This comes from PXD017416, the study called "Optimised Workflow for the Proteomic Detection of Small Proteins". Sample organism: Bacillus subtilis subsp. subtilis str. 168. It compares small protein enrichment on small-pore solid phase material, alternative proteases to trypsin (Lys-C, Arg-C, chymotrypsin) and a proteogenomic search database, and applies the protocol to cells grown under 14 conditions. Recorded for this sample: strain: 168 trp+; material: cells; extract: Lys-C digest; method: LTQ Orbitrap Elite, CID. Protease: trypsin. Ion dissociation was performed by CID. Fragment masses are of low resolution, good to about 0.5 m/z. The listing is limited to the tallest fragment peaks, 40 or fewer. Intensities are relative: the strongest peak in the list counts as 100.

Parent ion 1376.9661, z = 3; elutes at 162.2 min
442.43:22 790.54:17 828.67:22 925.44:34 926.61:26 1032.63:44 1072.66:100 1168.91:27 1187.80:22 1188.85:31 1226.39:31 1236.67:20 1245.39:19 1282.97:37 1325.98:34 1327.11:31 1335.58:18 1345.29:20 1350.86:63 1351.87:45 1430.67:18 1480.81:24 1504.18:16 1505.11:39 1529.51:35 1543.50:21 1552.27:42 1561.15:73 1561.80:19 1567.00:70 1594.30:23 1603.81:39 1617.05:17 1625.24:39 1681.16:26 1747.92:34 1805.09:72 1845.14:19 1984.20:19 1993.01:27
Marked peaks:
y4	442.43
y8	828.67
y9	925.44
y10	1072.66
y11	1187.80
y12	1350.86
y14	1567.00
y18^2	1032.63
y26^2	1504.18
y28^2	1625.24
b10	1236.67
b19^2	1168.91
b22^2	1325.98
b25^2	1529.51
y12 iso1	1351.87
Proposed peptide: C[Carbamidomethyl]DM[Oxidation]VDDEELLELVEMEVRDLLSEYDFPGDDVPVVK
Confidence in the match: 80%
Lower-ranked matches: C[Carbamidomethyl]DMVDDEELLELVEM[Oxidation]EVRDLLSEYDFPGDDVPVVK 10%
The doubt is over which residue is modified.
Source protein: Elongation factor Tu (tuf, P33166) | Position in protein: 139-173 | Organism: Bacillus subtilis